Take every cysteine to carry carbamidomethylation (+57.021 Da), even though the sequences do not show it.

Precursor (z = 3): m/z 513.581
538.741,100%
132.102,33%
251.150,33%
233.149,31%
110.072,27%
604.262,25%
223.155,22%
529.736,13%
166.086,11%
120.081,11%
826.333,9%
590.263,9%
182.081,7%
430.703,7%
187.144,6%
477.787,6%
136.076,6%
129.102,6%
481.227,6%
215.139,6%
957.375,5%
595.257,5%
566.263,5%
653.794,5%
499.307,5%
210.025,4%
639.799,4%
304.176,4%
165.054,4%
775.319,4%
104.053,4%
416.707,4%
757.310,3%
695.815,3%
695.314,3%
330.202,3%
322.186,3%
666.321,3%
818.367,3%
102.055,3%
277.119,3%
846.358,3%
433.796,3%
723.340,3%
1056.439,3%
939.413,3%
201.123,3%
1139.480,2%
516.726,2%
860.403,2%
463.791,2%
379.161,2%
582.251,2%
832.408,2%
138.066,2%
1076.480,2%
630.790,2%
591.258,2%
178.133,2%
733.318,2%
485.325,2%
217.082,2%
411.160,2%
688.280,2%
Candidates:
  HLASQEGHTDMVTL	high, 99%
Mods: none
Chemical formula: C64H103N19O23S
Protein: Ankyrin-2 (ANK2, Q01484)
Location: 667-680
Protein's organism: Homo sapiens
Peak annotations: {"132.10": "y1", "233.15": "y2", "251.15": "b2", "322.19": "b3", "666.32": "b6", "723.34": "b7", "860.40": "b8", "430.70": "b8²⁺", "481.23": "b9²⁺", "1076.48": "b10", "538.74": "b10²⁺", "604.26": "b11²⁺", "653.79": "b12²⁺", "215.14": "y2-H2O", "304.18": "b3-H2O", "529.74": "b10-H2O²⁺", "595.26": "b11-H2O²⁺", "695.31": "b13-H2O²⁺", "695.82": "b13-NH3²⁺", "223.16": "a2", "832.41": "a8", "201.12": "internal VT", "217.08": "internal TD", "411.16": "internal GHTD", "102.06": "E immonium", "104.05": "M immonium", "110.07": "H immonium"}

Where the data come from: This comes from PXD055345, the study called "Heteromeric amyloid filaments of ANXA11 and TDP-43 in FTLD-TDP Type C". Sample from Homo sapiens. Conditions of this sample: material: prefrontal cortex, sarkosyl-insoluble filament extract; clinical group: FTLD-TDP type C; extract: sarkosyl-insoluble, chymotrypsin digest; fraction: 2. The peptides come from proteins digested with chymotrypsin. Acquisition details: instrument Q Exactive Plus, fragmentation HCD.